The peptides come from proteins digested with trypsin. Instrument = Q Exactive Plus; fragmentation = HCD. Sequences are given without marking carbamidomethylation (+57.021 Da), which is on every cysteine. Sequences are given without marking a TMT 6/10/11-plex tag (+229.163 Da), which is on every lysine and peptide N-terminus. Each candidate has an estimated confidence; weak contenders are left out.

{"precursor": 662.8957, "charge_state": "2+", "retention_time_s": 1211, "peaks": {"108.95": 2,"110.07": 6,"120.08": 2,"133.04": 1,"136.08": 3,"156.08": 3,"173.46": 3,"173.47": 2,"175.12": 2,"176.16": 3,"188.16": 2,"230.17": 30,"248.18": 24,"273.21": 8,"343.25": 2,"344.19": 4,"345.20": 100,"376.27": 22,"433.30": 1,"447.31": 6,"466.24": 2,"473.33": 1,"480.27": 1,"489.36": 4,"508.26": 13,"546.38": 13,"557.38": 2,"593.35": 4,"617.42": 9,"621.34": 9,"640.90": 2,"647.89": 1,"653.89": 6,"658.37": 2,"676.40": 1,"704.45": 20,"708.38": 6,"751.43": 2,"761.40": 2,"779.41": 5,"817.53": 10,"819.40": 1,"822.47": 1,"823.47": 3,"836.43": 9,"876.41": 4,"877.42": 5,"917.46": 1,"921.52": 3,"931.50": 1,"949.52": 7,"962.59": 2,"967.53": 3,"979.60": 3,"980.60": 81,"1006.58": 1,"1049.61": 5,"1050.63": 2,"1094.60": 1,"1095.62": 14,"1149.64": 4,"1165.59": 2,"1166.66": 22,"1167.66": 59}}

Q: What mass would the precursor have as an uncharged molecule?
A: 1323.777 Da, found by subtracting 1.00728 from the m/z and multiplying the difference by 2.

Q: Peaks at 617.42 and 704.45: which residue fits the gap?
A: The gap equals 87.03 and corresponds to serine (S), which has a residue mass of 87.03.

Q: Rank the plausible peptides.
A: N(deam)YISAGIK
Probability: 0.99
Alternatives: none close

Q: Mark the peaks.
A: 136.08 = immonium Y | 230.17 = tag ion | 345.20 = b1 | 376.27 = y1 | 480.27 = a2 | 489.36 = y2 | 508.26 = b2 | 546.38 = y3 | 593.35 = a3 | 617.42 = y4 | 621.34 = b3 | 653.89 = prec-H2O(2+) | 704.45 = y5 | 708.38 = b4 | 761.40 = b5-H2O | 779.41 = b5 | 817.53 = y6 | 819.40 = b6-NH3 | 836.43 = b6 | 921.52 = a7 | 931.50 = b7-H2O | 949.52 = b7 | 962.59 = y7-H2O | 980.60 = y7

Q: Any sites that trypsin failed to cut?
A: None present.

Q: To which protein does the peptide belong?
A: Nuclear movement protein nudC (CTHT_0060780, G0SF47, Chaetomium thermophilum), residues 81 to 88.

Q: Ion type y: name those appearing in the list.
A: y1, y2, y3, y4, y5, y6 and y7.

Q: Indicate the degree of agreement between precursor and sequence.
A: From the calculated m/z, 662.8975, an error of -2.7 ppm follows.